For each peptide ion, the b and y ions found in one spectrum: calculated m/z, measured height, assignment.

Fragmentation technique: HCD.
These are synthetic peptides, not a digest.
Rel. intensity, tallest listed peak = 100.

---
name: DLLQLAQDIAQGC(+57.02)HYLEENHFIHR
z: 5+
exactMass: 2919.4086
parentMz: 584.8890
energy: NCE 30
mz: [175.119,229.118,312.178,342.202,355.198,412.220,425.262,453.226,470.261,476.741,498.913,571.263,572.330,583.345,597.804,613.950,637.629,654.382,675.323,679.336,709.389,713.666,747.865,756.352,823.432,827.881,856.392,897.468,920.421,952.475,955.939,1012.481,1069.995,1081.517,1194.601]
intensity: [26.0,57.0,13.0,33.0,14.0,9.0,21.0,3.0,31.0,3.0,3.0,29.0,29.0,30.0,9.0,9.0,100.0,17.0,24.0,18.0,5.0,31.0,26.0,3.0,4.0,10.0,61.0,4.0,12.0,9.0,41.0,10.0,12.0,10.0,8.0]
assignment: ["y1","b2","y2","b3","y5^2+","y6^2+","y3","y10^3+","b4","y7^2+","y11^3+","y13^3+","y4","b5","y9^2+","y14^3+","y15^3+","b6","y16^3+","y10^2+","y5","y17^3+","y11^2+","y18^3+","y6","y12^2+","y13^2+","b8","y14^2+","y7","y15^2+","y16^2+","y17^2+","y8","y9"]

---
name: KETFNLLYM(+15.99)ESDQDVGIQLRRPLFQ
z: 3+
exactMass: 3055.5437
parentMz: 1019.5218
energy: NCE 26
mz: [663.904,785.447,1106.047,1162.589]
intensity: [100.0,50.0,100.0,50.0]
assignment: ["y11^2+","y13^2+","y18^2+","y19^2+"]

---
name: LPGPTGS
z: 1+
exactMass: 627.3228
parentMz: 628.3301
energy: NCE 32
mz: [211.144,264.119,268.166,361.172,365.218,418.193,466.266,515.246,523.287]
intensity: [10.0,5.0,2.0,37.0,2.0,27.0,3.0,100.0,4.0]
assignment: ["b2","y3","b3","y4","b4","y5","b5","y6","b6"]

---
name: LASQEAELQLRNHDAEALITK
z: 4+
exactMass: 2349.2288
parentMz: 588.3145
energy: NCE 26
mz: [147.113,185.128,248.160,272.160,529.262,535.938,541.306,545.366,584.320,607.999,634.341,651.013,674.408,690.883,693.699,722.710,745.445,746.389,754.913,811.455,860.472,875.976,903.442,911.495,976.016,995.503]
intensity: [2.2,24.2,3.3,2.2,1.1,1.1,2.2,2.2,22.0,12.1,2.2,18.7,2.2,3.3,7.7,100.0,4.4,36.3,4.4,4.4,2.2,5.5,2.2,7.7,13.2,1.1]
assignment: ["y1","b2","y2","b3","b5","b14^3+","y14^3+","y5","y15^3+","y16^3+","y11^2+","y17^3+","y6","y12^2+","y18^3+","y19^3+","y7","y20^3+","y13^2+","y14^2+","y8","y15^2+","b16^2+","y16^2+","y17^2+","b18^2+"]

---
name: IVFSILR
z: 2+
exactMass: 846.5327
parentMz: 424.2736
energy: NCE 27
mz: [175.119,213.160,288.203,318.197,401.287,488.319,635.388,734.456]
intensity: [3.0,17.0,2.0,2.0,3.0,14.0,100.0,14.0]
assignment: ["y1","b2","y2","y5^2+","y3","y4","y5","y6"]

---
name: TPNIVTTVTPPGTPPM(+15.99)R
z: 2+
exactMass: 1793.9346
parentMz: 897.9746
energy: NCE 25
mz: [199.108,313.151,426.235,434.721,516.260,525.303,617.308,626.351,674.329,727.398,771.382,798.924,826.467,847.451,868.435,927.515,969.482,1024.567,1068.551,1169.598,1270.646,1279.689,1369.714,1482.798,1596.841]
intensity: [6.0,7.0,34.0,2.0,19.0,36.0,1.0,14.0,1.0,7.0,5.0,1.0,17.0,3.0,100.0,23.0,68.0,1.0,20.0,22.0,49.0,6.0,33.0,3.0,3.0]
assignment: ["b2","b3","b4","y8^2+","y4","b5","y5","b6","y6","b7","y7","y15^2+","b8","y16^2+","y8","b9","y9","b10","y10","y11","y12","b13","y13","y14","y15"]

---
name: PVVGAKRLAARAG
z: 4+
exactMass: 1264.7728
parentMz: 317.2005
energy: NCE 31
mz: [147.076,197.128,236.822,296.197,303.178,305.195,324.202,353.218,357.224,357.722,374.215,390.247,421.770,445.252,457.288,485.799,535.333,558.336]
intensity: [1.0,7.0,1.0,2.0,2.0,1.0,3.0,3.0,5.0,9.0,8.0,2.0,15.0,6.0,12.0,100.0,45.0,7.0]
assignment: ["y2","b2","b7^3+","b3","y3","y9^3+","y10^3+","b4","y11^3+","y7^2+","y4","y12^3+","y8^2+","y5","y9^2+","y10^2+","y11^2+","y6"]

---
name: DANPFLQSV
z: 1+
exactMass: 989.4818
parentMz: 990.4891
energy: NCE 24
mz: [301.114,333.177,398.167,446.261,545.235,658.320,690.382,786.378,804.425,873.410]
intensity: [8.0,6.0,10.0,8.0,39.0,91.0,100.0,67.0,16.0,42.0]
assignment: ["b3","y3","b4","y4","b5","b6","y6","b7","y7","b8"]

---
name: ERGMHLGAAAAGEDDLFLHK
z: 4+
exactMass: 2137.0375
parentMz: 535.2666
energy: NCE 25
mz: [147.113,284.172,306.140,329.208,362.682,386.721,391.192,397.256,426.711,444.235,462.229,497.748,509.932,533.267,537.267,544.324,561.777,572.785,608.304,611.272,626.299,643.822,657.408,664.651,679.341,683.812,707.852,741.326,764.394,772.435,797.868,871.402,887.462,1073.526]
intensity: [18.2,18.2,45.5,27.3,36.4,27.3,18.2,18.2,27.3,36.4,45.5,90.9,9.1,72.7,18.2,54.5,81.8,18.2,18.2,45.5,45.5,18.2,27.3,18.2,9.1,27.3,63.6,100.0,9.1,18.2,18.2,9.1,36.4,9.1]
assignment: ["y1","y2","b5^2+","y5^2+","b6^2+","y6^2+","b7^2+","y3","b8^2+","y7^2+","b9^2+","b10^2+","y15^3+","b11^2+","y9^2+","y4","b12^2+","y10^2+","y11^2+","b5","b13^2+","y12^2+","y5","b19^3+","y13^2+","b14^2+","y14^2+","b15^2+","y15^2+","y6","b16^2+","b17^2+","y7","y9"]

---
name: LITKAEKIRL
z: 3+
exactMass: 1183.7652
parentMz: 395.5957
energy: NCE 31
mz: [132.102,288.203,365.235,401.287,429.282,479.806,527.343,529.382,536.348,658.425,729.462,857.557,958.604]
intensity: [8.0,7.0,8.0,10.0,28.0,61.0,6.0,15.0,25.0,32.0,100.0,20.0,4.0]
assignment: ["y1","y2","y6^2+","y3","y7^2+","y8^2+","b9^2+","y4","y9^2+","y5","y6","y7","y8"]

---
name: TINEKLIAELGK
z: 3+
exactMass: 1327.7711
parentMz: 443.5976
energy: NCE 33
mz: [147.113,204.134,215.139,317.218,329.182,436.284,446.261,500.806,517.298,557.827,586.320,591.840,614.369,630.382,699.404,743.466,871.561,883.525,1000.604]
intensity: [33.3,84.2,36.8,79.0,7.0,21.1,31.6,8.8,100.0,64.9,8.8,1.8,14.0,80.7,19.3,63.1,31.6,1.8,3.5]
assignment: ["y1","y2","b2","y3","b3","y8^2+","y4","y9^2+","y5","y10^2+","b5","b11^2+","y11^2+","y6","b6","y7","y8","b8","y9"]

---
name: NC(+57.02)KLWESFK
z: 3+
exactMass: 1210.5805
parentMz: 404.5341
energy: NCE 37
mz: [147.113,275.081,294.181,381.213,405.213,469.261,510.256,516.260,549.276,696.335,809.419,937.514]
intensity: [100.0,9.0,56.0,85.0,2.0,2.0,53.0,7.0,4.0,25.0,12.0,1.0]
assignment: ["y1","b2","y2","y3","y6^2+","y7^2+","y4","b4","y8^2+","y5","y6","y7"]

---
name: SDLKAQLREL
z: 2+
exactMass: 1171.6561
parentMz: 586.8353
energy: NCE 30
mz: [203.066,316.150,417.246,429.264,456.767,485.806,515.282,521.288,543.319,643.341,658.388,729.425,857.520,970.604]
intensity: [8.3,5.6,8.3,38.9,8.3,88.9,11.1,8.3,5.6,2.8,27.8,100.0,27.8,5.6]
assignment: ["b2","b3","y3","y7^2+","b8^2+","y8^2+","b5","b9^2+","y9^2+","b6","y5","y6","y7","y8"]